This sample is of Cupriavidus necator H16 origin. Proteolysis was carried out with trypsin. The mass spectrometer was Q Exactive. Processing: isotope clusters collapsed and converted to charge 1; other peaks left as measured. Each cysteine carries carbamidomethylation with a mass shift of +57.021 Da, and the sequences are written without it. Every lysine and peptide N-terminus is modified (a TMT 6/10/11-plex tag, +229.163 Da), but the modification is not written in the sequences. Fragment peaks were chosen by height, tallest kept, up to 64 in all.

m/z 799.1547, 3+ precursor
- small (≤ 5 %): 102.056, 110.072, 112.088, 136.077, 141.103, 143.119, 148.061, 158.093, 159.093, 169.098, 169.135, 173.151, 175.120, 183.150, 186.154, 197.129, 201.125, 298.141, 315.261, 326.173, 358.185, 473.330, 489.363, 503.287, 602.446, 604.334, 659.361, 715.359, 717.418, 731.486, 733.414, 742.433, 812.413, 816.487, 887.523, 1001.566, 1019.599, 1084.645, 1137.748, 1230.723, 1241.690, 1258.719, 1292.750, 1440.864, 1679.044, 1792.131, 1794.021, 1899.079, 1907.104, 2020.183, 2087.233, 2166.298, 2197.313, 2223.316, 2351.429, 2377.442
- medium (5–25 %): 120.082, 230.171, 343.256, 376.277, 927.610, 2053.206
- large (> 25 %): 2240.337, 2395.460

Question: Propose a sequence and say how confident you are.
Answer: ICTIVANTRPLPVELLK
Chance of being right: 99%

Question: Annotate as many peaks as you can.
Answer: imm. E = 102.056 | imm. R-NH3 = 112.088 | whole tag = 230.171 | a1 = 315.261 | internal PVE = 326.173 | b1 = 343.256 | y1 = 376.277 | y2 = 489.363 | b2 = 503.287 | y3 = 602.446 | b3 = 604.334 | b4 = 717.418 | y4 = 731.486 | b5 = 816.487 | b6 = 887.523 | y6 = 927.610 | b7 = 1001.566 | y8 = 1137.748 | a9 = 1230.723 | b9-NH3 = 1241.690 | b9 = 1258.719 | y13 = 1679.044 | y14 = 1792.131 | b14 = 1794.021 | b15 = 1907.104 | b16 = 2020.183 | y16 = 2053.206 | p = 2395.460